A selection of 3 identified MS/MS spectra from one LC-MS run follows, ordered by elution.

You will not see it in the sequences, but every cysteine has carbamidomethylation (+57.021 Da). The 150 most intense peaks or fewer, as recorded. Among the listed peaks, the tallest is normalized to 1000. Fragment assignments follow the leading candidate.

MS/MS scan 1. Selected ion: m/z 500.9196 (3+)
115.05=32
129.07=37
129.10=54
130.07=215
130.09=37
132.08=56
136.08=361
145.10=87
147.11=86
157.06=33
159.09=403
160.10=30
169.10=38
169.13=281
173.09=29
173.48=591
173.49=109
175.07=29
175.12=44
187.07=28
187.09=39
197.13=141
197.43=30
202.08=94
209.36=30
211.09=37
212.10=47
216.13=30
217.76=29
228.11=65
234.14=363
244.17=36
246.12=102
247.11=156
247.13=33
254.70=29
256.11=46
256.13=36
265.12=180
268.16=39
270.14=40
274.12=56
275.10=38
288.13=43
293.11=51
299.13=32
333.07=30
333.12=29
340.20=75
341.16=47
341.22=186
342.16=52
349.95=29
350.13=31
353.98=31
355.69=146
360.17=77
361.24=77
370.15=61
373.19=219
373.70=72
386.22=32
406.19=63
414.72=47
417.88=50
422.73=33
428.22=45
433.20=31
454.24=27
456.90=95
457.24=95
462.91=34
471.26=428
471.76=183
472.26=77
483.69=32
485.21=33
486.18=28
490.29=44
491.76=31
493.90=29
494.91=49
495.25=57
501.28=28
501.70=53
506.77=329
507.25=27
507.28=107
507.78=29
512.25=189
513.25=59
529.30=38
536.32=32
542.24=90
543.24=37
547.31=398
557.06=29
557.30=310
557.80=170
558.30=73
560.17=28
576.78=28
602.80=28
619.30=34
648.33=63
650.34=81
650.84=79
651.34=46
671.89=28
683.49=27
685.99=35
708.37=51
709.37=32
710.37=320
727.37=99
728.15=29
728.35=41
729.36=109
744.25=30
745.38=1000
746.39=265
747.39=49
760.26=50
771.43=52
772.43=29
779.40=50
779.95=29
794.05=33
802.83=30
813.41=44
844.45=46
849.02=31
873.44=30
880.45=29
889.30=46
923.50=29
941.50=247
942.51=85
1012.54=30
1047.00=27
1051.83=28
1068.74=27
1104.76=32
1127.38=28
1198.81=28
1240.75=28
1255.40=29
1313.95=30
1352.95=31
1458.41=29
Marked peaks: 115.05 b2, 129.10 y1-H2O, 130.09 y1-NH3, 145.10 int(TA-CO), 147.11 y1, 159.09 W immonium, 160.10 W immonium iso1, 169.10 int(AP), 169.13 int(PV-CO), 173.09 int(TA), 197.13 int(PV), 202.08 b3, 212.10 int(PN), 216.13 y2-H2O, 234.14 y2, 246.12 int(SW-CO), 247.13 int(SW-CO) iso1, 256.11 int(SW-H2O), 268.16 int(APV), 270.14 int(TAP), 274.12 int(SW), 288.13 int(WT), 340.20 int(PNK), 370.15 b4-H2O, 373.19 y7++, 373.70 y7++ iso1, 406.19 y4, 422.73 y8++, 462.91 y13+++, 471.26 y9++, 471.76 y9++ iso1, 472.26 y9++ iso2, 494.91 p-H2O+++, 495.25 p-H2O+++ iso1, 506.77 y10++, 507.28 y10++ iso1, 507.78 y10++ iso2, 512.25 int(PNKGD), 513.25 int(PNKGD) iso1, 536.32 int(PVPNK), 542.24 b6-H2O, 543.24 b6-H2O iso1, 557.30 y11++, 557.80 y11++ iso1, 558.30 y11++ iso2, 648.33 y6, 650.34 y12++, 650.84 y12++ iso1, 651.34 y12++ iso2, 727.37 y7-H2O, 728.35 y7-NH3, 745.38 y7, 746.39 y7 iso1, 747.39 y7 iso2, 844.45 y8, 923.50 y9-H2O, 941.50 y9, 942.51 y9 iso1, 1012.54 y10
Hits:
1. GGSWTAPVPNKGDSK (very high, 99%)
Molecular formula: C65H101N19O22; Cleavages seen: 11 of 14

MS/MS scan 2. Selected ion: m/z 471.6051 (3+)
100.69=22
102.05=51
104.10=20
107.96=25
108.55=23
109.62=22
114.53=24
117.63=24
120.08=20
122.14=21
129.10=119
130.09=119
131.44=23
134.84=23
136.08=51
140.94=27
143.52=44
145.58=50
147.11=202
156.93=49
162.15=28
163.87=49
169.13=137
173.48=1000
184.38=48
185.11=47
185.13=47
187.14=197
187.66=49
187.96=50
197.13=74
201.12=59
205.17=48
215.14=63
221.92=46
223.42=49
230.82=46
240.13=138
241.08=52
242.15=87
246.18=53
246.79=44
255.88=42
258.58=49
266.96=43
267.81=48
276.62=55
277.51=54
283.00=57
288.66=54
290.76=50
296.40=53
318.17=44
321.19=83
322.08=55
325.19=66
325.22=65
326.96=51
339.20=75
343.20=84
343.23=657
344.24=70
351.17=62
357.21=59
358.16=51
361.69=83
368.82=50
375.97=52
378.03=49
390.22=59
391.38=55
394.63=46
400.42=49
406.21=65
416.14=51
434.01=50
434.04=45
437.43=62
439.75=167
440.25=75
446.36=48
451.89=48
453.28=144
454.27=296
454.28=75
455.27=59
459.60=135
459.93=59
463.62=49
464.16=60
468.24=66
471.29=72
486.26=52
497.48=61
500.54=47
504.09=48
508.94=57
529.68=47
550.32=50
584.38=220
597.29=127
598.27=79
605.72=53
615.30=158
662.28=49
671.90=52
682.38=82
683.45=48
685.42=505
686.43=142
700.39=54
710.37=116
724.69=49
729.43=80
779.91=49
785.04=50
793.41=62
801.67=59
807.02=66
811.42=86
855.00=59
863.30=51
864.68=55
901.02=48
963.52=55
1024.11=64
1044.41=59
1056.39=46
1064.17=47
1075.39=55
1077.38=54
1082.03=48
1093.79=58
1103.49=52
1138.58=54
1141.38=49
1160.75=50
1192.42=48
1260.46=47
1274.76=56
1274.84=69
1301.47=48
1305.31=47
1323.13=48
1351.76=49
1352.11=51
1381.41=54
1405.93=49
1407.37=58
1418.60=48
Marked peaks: 102.05 a1, 129.10 y1-H2O, 130.09 y1-NH3, 147.11 y1, 240.13 b2-H2O, 246.18 y2, 325.19 int(QPV), 325.22 y3-H2O, 339.20 b3-H2O, 343.20 int(TIQ), 343.23 y3, 344.24 y3 iso1, 357.21 b3, 358.16 int(VEE), 406.21 b7-H2O++, 440.25 int(TIQP), 453.28 y4-H2O, 454.27 y4-NH3, 454.28 y4-H2O iso1, 455.27 y4-NH3 iso1, 468.24 b4-H2O, 486.26 b4, 584.38 y5, 597.29 b5-H2O, 598.27 b5-NH3, 615.30 b5, 685.42 y6, 686.43 y6 iso1, 710.37 b6-H2O, 811.42 b7-H2O
Hits:
1. EKVEELTIQPVK (very high, 99%)
Molecular formula: C63H109N15O21; Cleavages seen: 8 of 11

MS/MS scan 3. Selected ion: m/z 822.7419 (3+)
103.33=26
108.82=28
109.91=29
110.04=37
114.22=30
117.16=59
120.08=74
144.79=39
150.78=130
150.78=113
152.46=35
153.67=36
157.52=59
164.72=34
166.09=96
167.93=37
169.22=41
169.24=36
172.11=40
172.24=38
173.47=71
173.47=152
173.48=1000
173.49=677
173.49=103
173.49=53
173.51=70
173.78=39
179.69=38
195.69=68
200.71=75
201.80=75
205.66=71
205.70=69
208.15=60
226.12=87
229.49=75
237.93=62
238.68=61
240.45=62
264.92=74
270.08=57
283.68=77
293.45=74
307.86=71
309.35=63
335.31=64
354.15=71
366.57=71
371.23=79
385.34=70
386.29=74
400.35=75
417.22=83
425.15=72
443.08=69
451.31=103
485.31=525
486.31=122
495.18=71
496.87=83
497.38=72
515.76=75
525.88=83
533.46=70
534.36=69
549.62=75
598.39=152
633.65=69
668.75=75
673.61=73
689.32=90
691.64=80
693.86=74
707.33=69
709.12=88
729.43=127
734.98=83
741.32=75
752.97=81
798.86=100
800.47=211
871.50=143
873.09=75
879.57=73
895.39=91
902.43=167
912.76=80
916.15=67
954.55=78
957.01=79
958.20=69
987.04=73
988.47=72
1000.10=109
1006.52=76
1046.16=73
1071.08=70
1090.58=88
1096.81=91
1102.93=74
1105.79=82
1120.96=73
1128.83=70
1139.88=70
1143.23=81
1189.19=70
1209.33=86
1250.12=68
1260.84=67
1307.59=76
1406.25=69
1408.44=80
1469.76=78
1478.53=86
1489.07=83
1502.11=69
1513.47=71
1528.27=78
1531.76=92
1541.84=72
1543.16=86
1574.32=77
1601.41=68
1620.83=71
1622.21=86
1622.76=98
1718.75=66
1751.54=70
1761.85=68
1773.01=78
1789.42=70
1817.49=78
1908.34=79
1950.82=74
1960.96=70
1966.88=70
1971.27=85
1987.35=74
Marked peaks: 120.08 F immonium, 371.23 y3-NH3, 417.22 b4, 485.31 y4, 486.31 y4 iso1, 598.39 y5, 729.43 y6, 800.47 y7, 871.50 y8, 902.43 b9, 954.55 y9-CH4SO, 988.47 y18-NH3++
Hits:
1. VM(+15.99)GLGELDAFEQAAM(+15.99)AAMLPQLK (high, 90%)
Molecular formula: C107H176N26O34S3; Cleavages seen: 7 of 22

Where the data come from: Source organism: Chlamydomonas reinhardtii. The proteins underwent trypsin digestion. The peptide ions were fragmented by HCD; the mass spectrometer was Orbitrap Fusion.